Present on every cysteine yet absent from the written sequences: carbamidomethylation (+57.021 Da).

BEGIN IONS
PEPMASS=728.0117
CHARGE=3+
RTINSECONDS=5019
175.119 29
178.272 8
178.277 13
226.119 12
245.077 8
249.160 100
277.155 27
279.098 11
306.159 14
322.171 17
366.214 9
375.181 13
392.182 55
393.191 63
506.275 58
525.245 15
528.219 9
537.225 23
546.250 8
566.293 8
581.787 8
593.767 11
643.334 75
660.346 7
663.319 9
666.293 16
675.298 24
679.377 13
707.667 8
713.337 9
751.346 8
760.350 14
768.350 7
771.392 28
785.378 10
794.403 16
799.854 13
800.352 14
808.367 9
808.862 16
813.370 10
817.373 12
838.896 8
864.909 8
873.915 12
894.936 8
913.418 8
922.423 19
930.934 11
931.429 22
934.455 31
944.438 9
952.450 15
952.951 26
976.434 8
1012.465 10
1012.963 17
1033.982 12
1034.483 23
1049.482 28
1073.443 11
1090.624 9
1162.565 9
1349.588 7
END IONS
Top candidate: IYDLNTIYIDYQHLSMR with an aluminium ion in place of three protons (+23.958 Da); the site is not settled
Assignment confidence: probable
Protein match: DNA replication licensing factor MCM6 (MCM6, P53091); Location: 145-161; Taxon: Saccharomyces cerevisiae; Measured neutral mass: 2181.013 Da
Explained peaks: a2 249.160, y5 643.334, y3 393.191, y4 506.275, b3 392.182, y7 934.455, y1 175.119, y6 771.392, b2 277.155, y10(2+) 675.298, y8(2+) 537.225, y5(2+) 322.171, y10-H2O(2+) 666.293, y2 306.159, y3-H2O 375.181, y8 1073.443, internal YD 279.098, y9(2+) 593.767, y8-H2O(2+) 528.219, y15-H2O(2+) 944.438, y10 1349.588

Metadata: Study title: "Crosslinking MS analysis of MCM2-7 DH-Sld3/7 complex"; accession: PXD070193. organism=Saccharomyces cerevisiae. Sample conditions: run type: fraction series; material: purified MCM2-7 double hexamer-Sld3/Sld7 protein complex; treatment: BS3 crosslinking; dose: 5 mM BS3; extract: tryptic peptides, size exclusion enriched crosslinked peptides; fraction: SEC fraction 10. The digest was prepared with trypsin. Measurements were performed with Orbitrap Fusion Lumos as the instrument.